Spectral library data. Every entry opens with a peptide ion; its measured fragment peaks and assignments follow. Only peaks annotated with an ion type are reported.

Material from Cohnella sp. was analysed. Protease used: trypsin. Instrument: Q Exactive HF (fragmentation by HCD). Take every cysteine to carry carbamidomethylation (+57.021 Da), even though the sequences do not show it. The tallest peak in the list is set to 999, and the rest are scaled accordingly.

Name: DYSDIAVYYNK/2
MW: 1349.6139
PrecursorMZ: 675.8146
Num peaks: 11
129.1025 974 y1-H2O
130.0868 266 y1-NH3
136.0760 720 immonium Y
147.1130 471 y1
251.1028 999 a2
261.1574 243 y2
279.0984 327 b2
424.2195 161 y3
587.2861 239 y4
757.3888 354 y6
1072.5295 226 y9
ID confidence: 0.99